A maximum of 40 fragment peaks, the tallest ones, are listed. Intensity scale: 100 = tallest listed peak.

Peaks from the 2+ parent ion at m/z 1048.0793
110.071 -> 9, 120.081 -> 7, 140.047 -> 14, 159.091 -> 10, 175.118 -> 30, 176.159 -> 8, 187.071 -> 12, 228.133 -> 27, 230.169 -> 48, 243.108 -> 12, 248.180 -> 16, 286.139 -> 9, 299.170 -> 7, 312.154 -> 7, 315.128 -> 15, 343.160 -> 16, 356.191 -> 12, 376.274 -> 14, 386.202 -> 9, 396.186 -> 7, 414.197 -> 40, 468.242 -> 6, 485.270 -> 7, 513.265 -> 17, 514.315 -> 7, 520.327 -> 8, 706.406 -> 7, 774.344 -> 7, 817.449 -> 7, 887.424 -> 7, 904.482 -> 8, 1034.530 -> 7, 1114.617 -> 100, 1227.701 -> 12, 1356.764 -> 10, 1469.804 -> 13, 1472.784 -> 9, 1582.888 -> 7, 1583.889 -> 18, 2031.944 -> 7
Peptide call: DAVGAVINQIPISGSSLNLAR (prob. 99%)
Mods: none
Elemental formula: C90H155N27O30
Monoisotopic mass: 2094.1433 Da
Precursor mass error: +0.3 ppm
Bond coverage: 11 of 20
Source protein: Uncharacterized protein (NEMVEDRAFT_v1g207973, A7S7G4)
Residues whose order the peaks leave open: D1-A2, N8-Q9, P11-I12, G14-A20
Peak annotations:
mz,ion
1114.617,y11+
414.197,b5+
175.118,y1+
228.133,internal IN
513.265,b6+
343.160,b4+
1469.804,y14+
243.108,internal NQ
356.191,internal INQ
187.071,b2+
1227.701,y12+
386.202,a5+
286.139,b3+
904.482,y9+
299.170,internal NLA
817.449,y8+
485.270,a6+
1582.888,y15+
396.186,b5-H2O+

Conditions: The sample comes from Nematostella vectensis. The sample: material: decellularized mesoglea (extracellular matrix). Proteolysis: trypsin. Mass spectrometer used: Q Exactive.